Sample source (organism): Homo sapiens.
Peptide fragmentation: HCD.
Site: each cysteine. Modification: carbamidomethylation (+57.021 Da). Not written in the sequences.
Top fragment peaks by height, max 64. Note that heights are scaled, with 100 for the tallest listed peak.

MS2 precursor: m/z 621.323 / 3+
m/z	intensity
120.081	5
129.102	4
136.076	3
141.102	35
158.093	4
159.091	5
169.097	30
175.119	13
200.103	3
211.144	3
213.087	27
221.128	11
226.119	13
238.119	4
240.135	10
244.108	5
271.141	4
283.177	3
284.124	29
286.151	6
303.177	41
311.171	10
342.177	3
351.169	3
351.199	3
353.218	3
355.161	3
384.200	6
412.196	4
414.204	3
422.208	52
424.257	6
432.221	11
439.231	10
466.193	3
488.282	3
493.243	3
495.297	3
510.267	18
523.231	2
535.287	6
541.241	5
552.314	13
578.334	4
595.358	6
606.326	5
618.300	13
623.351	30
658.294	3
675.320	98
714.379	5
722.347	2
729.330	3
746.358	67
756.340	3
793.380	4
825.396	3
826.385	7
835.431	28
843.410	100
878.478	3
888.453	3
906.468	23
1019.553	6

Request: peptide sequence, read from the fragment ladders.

The precursor ion at m/z 621.323 carries charge 3+, so its neutral mass is 1860.947 Da.

y ladder, read from the C-terminal end, beginning with water plus a proton (19.018):
y1 175.119: +156.101 = R
y2 303.177: +128.058 = Q
y3 432.221: +129.044 = E
y4 618.300: +186.079 = W
y5 675.320: +57.020 = G
y6 746.358: +71.038 = A
y7 843.410: +97.052 = P
MH+ exceeds the last y ion by 1018.54, corresponding to residues not identified by this step

b-ion ladder, read starting at the N-terminus, from a single proton (1.007):
b2 211.144: +210.137 = a gap, perhaps L/I + P
b4 353.218: +142.074 = a mass that would fit A + A
b5 424.257: +71.039 = A
b6 552.314: +128.057 = Q
b7 623.351: +71.037 = A
b9 835.431: +212.080 = a gap, perhaps D + P
b10 906.468: +71.037 = A
b11 1019.553: +113.085 = L/I

The steps fix [210.137][142.074]AQA[212.080]ALPAGWEQR, where a mass stands for residues that they leave open. Mass does not tell L from I, so L stands for either.

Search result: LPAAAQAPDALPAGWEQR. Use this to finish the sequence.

LP weighs 210.137, for the gap of 210.137.
AA weighs 142.074, for the gap of 142.074.
PD weighs 212.080, for the gap of 212.080.
The whole peptide comes to 1860.948 Da, against 1860.947 measured.

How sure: high, 99%
Fragment assignments: 175.119 (y1 +R); 303.177 (y2 +Q); 432.221 (y3 +E); 618.300 (y4 +W); 675.320 (y5 +G); 746.358 (y6 +A); 843.410 (y7 +P); 422.208 (y7++); 211.144 (b2 +LP); 353.218 (b4 +AA); 424.257 (b5 +A); 552.314 (b6 +Q); 623.351 (b7 +A); 835.431 (b9 +PD); 906.468 (b10 +A); 1019.553 (b11 +L); 158.093 (y1-NH3); 286.151 (y2-NH3); 658.294 (y5-NH3); 729.330 (y6-NH3); 825.396 (y7-H2O); 826.385 (y7-NH3); 535.287 (b6-NH3); 606.326 (b7-NH3); 888.453 (b10-H2O); 595.358 (a7); 878.478 (a10); 141.102 (int. PA-CO); 169.097 (int. PA); 200.103 (int. AQ); 213.087 (int. PD); 226.119 (int. PAG); 240.135 (int. PAA); 244.108 (int. GW); 271.141 (int. AAQ); 284.124 (int. APD); 311.171 (int. PAAA); 342.177 (int. AAAQ); 355.161 (int. APDA); 412.196 (int. PAGW); 439.231 (int. PAAAQ); 510.267 (int. PAAAQA); 541.241 (int. PAGWE); 159.091 (immonium W)